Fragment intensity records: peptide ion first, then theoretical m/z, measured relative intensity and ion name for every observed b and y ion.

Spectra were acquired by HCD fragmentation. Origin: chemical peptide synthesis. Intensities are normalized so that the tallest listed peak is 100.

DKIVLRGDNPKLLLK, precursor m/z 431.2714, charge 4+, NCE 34
147.113/73.0 [y1], 243.686/2.0 [y4(2+)], 244.129/32.0 [b2], 260.197/42.0 [y2], 356.260/22.0 [y6(2+)], 357.213/19.0 [b3]
373.281/22.0 [y3], 391.748/2.0 [b7(2+)], 412.907/3.0 [b11(3+)], 422.935/4.0 [y11(3+)], 449.261/11.0 [b8(2+)], 450.602/12.0 [b12(3+)]
455.957/43.0 [y12(3+)], 486.365/46.0 [y4], 488.296/20.0 [b13(3+)], 493.652/100.0 [y13(3+)], 499.306/2.0 [y9(2+)], 506.283/22.0 [b9(2+)]
525.991/3.0 [b14(3+)], 536.350/3.0 [y14(3+)], 577.356/1.0 [y10(2+)], 614.460/7.0 [y5], 618.857/16.0 [b11(2+)], 633.898/19.0 [y11(2+)]
675.399/21.0 [b12(2+)], 683.432/21.0 [y12(2+)], 711.513/4.0 [y6], 731.941/5.0 [b13(2+)], 739.974/2.0 [y13(2+)], 897.515/2.0 [b8]
1011.558/6.0 [b9]

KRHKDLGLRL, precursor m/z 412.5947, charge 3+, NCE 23
132.102/7.0 [y1], 211.635/5.0 [b3(2+)], 275.682/92.0 [b4(2+)], 285.203/7.0 [b2], 333.196/100.0 [b5(2+)], 389.738/58.0 [b6(2+)]
407.761/50.0 [y7(2+)], 418.248/8.0 [b7(2+)], 422.262/26.0 [b3], 458.309/96.0 [y4], 476.290/17.0 [y8(2+)], 550.357/7.0 [b4]
554.341/23.0 [y9(2+)], 571.393/100.0 [y5], 686.420/90.0 [y6], 814.515/5.0 [y7]

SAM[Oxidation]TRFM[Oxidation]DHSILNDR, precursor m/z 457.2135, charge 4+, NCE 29
159.076/33.0 [b2], 175.119/24.0 [y1], 259.140/2.0 [y4(2+)], 290.146/4.0 [y2], 370.488/2.0 [b9(3+)], 399.499/2.0 [b10(3+)]
404.189/28.0 [y3], 427.728/9.0 [y7(2+)], 473.898/4.0 [y11(3+)], 507.581/32.0 [y12(3+)], 517.273/64.0 [y4], 555.229/13.0 [b9(2+)]
556.592/100.0 [y13(3+)], 563.261/1.0 [b5], 580.271/54.0 [y14(3+)], 598.745/10.0 [b10(2+)], 630.357/26.0 [y5], 655.287/2.0 [b11(2+)]
717.389/31.0 [y6], 760.867/2.0 [y12(2+)], 854.448/2.0 [y7]